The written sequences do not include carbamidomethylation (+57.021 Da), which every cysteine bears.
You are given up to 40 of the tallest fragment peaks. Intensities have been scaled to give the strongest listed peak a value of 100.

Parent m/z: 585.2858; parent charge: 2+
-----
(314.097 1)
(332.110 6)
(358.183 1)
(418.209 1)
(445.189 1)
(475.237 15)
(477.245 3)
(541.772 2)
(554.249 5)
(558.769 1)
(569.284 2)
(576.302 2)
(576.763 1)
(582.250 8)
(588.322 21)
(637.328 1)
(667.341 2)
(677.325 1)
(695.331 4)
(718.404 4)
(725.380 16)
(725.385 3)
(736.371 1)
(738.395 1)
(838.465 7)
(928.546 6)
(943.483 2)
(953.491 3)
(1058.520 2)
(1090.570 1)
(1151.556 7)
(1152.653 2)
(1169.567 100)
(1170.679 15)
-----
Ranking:
- SEDLHLGWGR [0.99]
Formula: C51H76N16O16; Precursor error: -4.7 ppm; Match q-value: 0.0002; Organism: Akkermansia muciniphila
Labelled peaks: b3-H2O at 314.097; b3 at 332.110; b4 at 445.189; y4 at 475.237; y8^2 at 477.245; y9^2 at 541.772; b5 at 582.250; y5 at 588.322; a6 at 667.341; b6-H2O at 677.325; b6 at 695.331; y6 at 725.385; y7 at 838.465; y8 at 953.491; precursor at 1169.567

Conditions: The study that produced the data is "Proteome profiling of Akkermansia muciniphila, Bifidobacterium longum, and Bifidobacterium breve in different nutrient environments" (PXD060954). This sample is of Akkermansia muciniphila ATCC BAA-835 origin. Recorded for this sample: strain: ATCC BAA-835; treatment: monoculture; medium: BHI base medium; material: cell pellet; time: 24 h. Digestion: trypsin. The spectra were recorded on timsTOF Pro.